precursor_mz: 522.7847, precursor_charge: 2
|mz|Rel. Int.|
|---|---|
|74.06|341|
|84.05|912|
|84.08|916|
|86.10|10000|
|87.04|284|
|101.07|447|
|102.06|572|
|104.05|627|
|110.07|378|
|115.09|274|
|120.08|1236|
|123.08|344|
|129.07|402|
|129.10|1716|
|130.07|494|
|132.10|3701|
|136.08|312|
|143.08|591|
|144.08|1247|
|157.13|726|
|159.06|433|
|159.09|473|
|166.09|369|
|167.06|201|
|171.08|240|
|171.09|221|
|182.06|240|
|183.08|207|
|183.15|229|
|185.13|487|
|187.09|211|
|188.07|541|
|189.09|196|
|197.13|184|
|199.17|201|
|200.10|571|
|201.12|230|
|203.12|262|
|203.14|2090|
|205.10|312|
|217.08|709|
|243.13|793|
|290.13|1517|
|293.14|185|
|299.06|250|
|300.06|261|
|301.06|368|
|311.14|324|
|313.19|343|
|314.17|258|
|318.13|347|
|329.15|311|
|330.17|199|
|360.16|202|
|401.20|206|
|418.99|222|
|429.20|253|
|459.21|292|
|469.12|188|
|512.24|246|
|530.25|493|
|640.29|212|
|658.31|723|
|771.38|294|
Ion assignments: 74.06 = a1, 84.05 = imm. E-18, 86.10 = imm. L/I, 101.07 = imm. Q, 102.06 = imm. E, 115.09 = int AA-28, 132.10 = y1, 143.08 = int AA, 185.13 = y2-18, 189.09 = a2, 200.10 = int AQ, 203.14 = y2, 217.08 = b2, 243.13 = int LE, 311.14 = int EAQ-18, 313.19 = int AQL, 314.17 = int LEA, 329.15 = int EAQ, 330.17 = b3, 429.20 = int DLEA, 459.21 = b4, 512.24 = b5-18, 530.25 = b5, 640.29 = b6-18, 658.31 = b6, 771.38 = b7
Peptide matches:
#1 TDLEAQLAAL [99%]
Bonds covered: 8 of 9; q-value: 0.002; Protein: Putative Outer membrane protein, OmpA/MotB family (NITMOv2_0198, A0A0K2G6R5); Protein positions: 142-151; Organism: Nitrospira moscoviensis; Cleavage: one end was not made by the enzyme; Order not shown by the fragments: T1-D2

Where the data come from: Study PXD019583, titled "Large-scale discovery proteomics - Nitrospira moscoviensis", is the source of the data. Sample origin: Nitrospira moscoviensis. Experimental condition: strain: M-1; genome: NZ_CP011801.1; material: cells; medium: NOB mineral salts medium with nitrite; setting: membrane bioreactor, steady state; extract: membrane protein fraction (DDM solubilised). Digestion: chymotrypsin. The measurements were made on Q Exactive.